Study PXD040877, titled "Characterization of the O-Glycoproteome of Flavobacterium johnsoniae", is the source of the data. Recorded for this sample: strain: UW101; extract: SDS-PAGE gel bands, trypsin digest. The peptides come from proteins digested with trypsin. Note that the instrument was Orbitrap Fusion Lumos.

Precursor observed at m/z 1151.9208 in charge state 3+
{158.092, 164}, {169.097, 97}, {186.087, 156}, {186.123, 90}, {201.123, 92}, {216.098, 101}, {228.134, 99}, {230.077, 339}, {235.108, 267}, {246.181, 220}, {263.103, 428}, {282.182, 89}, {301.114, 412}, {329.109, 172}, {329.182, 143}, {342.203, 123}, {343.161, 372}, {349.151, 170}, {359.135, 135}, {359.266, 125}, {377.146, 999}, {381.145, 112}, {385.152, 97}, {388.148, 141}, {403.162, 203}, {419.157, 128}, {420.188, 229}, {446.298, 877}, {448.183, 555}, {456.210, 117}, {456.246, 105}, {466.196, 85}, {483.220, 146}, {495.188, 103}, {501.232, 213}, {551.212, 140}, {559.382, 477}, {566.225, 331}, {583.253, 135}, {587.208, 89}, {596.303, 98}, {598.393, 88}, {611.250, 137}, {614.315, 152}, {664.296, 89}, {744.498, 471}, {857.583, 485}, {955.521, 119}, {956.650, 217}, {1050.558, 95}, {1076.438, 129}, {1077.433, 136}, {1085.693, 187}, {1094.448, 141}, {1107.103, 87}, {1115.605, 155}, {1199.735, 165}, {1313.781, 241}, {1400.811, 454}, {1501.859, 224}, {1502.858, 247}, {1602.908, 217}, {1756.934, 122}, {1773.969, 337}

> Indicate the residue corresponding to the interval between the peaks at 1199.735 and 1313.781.
The interval measures 114.046 and matches asparagine (N), residue mass 114.043.

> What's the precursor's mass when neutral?
3452.741 Da, the result of (m/z minus 1.00728) times 3.

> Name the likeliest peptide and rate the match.
FDNAYGTNDLILNTQGNTTSNNEVLK[Carbamidomethyl]ISLVK
Reliability: 90%

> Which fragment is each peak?
377.15 b3; 446.30 y4; 448.18 b4; 857.58 y7; 559.38 y5; 744.50 y6; 1400.81 y12; 263.10 b2; 301.11 int. DNA; 343.16 int. NDL; 230.08 int. DN; 1773.97 y16; 235.11 a2; 1502.86 y13 M+1; 1313.78 y11; 420.19 a4; 1501.86 y13; 246.18 y2; 956.65 y8; 1602.91 y14; 1085.69 y9; 349.15 a3; 1199.74 y10; 158.09 int. NA-CO; 186.09 int. NA; 1115.61 y20²⁺; 329.18 int. LNT; 1094.45 b10-NH3; 388.15 int. GTND; 611.25 b5; 359.14 b3-H2O; 583.25 a5; 359.27 y3; 342.20 int. DLI; 1756.93 y16-NH3; 456.25 int. NDLI; 216.10 int. TN; 228.13 int. LN; 1050.56 y19-NH3²⁺; 201.12 int. IS; 1107.10 y20-NH3²⁺

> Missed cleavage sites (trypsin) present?
No, none.

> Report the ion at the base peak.
The peak at m/z 377.146 belongs to b3, i.e. the first 3 residues (FDN), charge 1+.

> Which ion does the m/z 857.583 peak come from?
The signal at m/z 857.583 corresponds to y7, namely the last 7 residues (LKISLVK), charge 1+.

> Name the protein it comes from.
Hypothetical lipoprotein (Fjoh_5006, A5F9W8), residues 39 to 69.